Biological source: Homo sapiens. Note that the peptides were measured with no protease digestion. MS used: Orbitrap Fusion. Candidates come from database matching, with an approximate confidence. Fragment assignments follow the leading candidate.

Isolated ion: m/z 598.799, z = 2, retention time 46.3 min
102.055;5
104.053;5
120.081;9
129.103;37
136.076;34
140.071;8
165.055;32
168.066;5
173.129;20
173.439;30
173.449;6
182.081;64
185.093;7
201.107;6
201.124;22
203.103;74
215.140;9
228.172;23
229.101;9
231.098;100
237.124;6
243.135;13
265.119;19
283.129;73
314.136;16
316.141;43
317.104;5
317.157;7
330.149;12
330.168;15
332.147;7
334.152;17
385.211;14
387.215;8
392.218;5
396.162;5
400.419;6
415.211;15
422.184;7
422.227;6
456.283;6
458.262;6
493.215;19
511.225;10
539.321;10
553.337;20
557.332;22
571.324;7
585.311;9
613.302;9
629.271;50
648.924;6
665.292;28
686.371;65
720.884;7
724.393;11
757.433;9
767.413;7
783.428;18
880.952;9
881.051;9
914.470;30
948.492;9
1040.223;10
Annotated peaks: 102.055 (immonium E); 104.053 (immonium M); 136.076 (immonium Y); 182.081 (y1); 201.107 (internal PM-CO); 203.103 (a2); 228.172 (internal VK); 229.101 (internal PM); 231.098 (b2); 265.119 (y2-H2O); 283.129 (y2); 330.149 (internal PMT); 330.168 (b3); 392.218 (b7 2+); 396.162 (y3-H2O); 456.283 (internal EVKV); 458.262 (b4); 493.215 (y4-H2O); 511.225 (y4); 539.321 (b5-H2O); 557.332 (b5); 686.371 (b6); 783.428 (b7); 914.470 (b8); 948.492 (y8-H2O)
Match: TEVKVEPMTY
Estimated confidence: very high, 99%
Alternatives: -
Modified residues: none | Intensity explained: 54% | Backbone bonds with an ion: 8 of 9 | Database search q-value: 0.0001 | Source protein: Kinetochore-associated protein DSN1 homolog (DSN1, Q9H410) | Location: 250-259 | Neutral mass: 1195.583 Da | Stretches of unproven order: T1-E2